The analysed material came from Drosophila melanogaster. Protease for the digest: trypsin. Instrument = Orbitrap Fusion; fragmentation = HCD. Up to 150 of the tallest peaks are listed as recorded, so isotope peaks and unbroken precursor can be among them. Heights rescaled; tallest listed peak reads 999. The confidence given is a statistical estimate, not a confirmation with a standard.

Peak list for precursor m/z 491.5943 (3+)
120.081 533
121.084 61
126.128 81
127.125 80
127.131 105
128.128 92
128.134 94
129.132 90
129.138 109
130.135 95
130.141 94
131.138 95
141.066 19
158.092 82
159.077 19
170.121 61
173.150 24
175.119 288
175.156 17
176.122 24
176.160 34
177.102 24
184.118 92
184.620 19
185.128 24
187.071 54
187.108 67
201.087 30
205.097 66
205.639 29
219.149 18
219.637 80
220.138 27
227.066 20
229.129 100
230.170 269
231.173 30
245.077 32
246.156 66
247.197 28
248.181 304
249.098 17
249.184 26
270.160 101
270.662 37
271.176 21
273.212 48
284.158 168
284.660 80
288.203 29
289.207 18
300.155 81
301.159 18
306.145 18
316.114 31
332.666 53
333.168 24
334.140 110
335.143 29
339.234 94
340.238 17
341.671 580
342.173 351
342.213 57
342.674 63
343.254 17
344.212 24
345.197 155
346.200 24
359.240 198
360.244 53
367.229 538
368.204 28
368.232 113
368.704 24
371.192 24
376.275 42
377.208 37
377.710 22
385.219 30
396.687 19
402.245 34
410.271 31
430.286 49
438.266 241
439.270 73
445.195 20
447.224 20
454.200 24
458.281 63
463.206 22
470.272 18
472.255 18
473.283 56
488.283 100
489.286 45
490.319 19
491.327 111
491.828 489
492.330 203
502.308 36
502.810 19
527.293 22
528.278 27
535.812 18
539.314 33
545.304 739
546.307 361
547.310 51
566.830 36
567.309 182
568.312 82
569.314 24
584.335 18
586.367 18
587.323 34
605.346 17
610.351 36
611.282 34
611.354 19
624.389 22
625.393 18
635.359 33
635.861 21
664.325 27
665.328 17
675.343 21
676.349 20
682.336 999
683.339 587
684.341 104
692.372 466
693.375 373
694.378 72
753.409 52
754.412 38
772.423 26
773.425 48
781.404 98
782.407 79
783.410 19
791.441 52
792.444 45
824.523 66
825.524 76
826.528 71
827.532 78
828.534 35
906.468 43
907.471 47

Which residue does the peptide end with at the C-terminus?
Arginine (R).

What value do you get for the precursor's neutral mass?
M = (m/z − 1.00728) × 3 = 1471.761 Da.

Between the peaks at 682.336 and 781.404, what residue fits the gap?
Gap 99.068: valine (V), residue mass 99.068.

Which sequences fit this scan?
[TMT6plex]-HAEDVFGELAR
Probability: 99%

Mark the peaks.
120.081 F immonium, 121.084 F immonium M+1, 126.128 tag reporter, 127.125 tag reporter, 127.131 tag reporter, 128.128 tag reporter, 128.134 tag reporter, 129.132 tag reporter, 129.138 tag reporter, 130.135 tag reporter, 130.141 tag reporter, 131.138 tag reporter, 158.092 y1-NH3+, 159.077 int. GE-CO, 175.119 y1+, 176.122 y1+ M+1, 177.102 int. FG-CO, 184.118 b1++, 184.620 b1++ M+1, 185.128 int. LA, 187.071 int. GE, 201.087 int. AE, 205.097 int. FG, 219.637 b2++, 220.138 b2++ M+1, 227.066 int. ED-H2O, 229.129 y2-NH3+, 230.170 intact tag, 231.173 intact tag M+1, 245.077 int. ED, 246.156 y2+, 284.158 b3++, 284.660 b3++ M+1, 300.155 int. GEL, 301.159 int. GEL M+1, 316.114 int. AED, 332.666 b4-H2O++, 333.168 b4-H2O++ M+1, 334.140 int. FGE, 335.143 int. FGE M+1, 339.234 a1+, 340.238 a1+ M+1, 341.671 b4++, 342.173 b4++ M+1, 342.213 y3-NH3+, 342.674 b4++ M+2, 359.240 y3+, 360.244 y3+ M+1, 367.229 b1+, 368.232 b1+ M+1, 371.192 int. GELA, 410.271 a2+, 438.266 b2+, 439.270 b2+ M+1, 447.224 int. FGEL, 470.272 y4-H2O+, 488.283 y4+, 489.286 y4+ M+1, 527.293 y5-H2O+, 528.278 y5-NH3+, 539.314 a3+, 545.304 y5+, 546.307 y5+ M+1, 547.310 y5+ M+2, 567.309 b3+, 568.312 b3+ M+1, 569.314 b3+ M+2, 664.325 b4-H2O+, 665.328 b4-H2O+ M+1, 675.343 y6-NH3+, 682.336 b4+, 683.339 b4+ M+1, 684.341 b4+ M+2, 692.372 y6+, 693.375 y6+ M+1, 694.378 y6+ M+2, 753.409 a5+, 754.412 a5+ M+1, 773.425 y7-H2O+, 781.404 b5+, 782.407 b5+ M+1, 783.410 b5+ M+2, 791.441 y7+, 792.444 y7+ M+1, 906.468 y8+, 907.471 y8+ M+1

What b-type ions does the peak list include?
b1, b2, b3, b4 and b5.

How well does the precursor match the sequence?
Expected m/z 491.5947; deviation -0.8 ppm.

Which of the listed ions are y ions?
y1, y2, y3, y4, y5, y6, y7 and y8.

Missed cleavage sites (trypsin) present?
None were missed.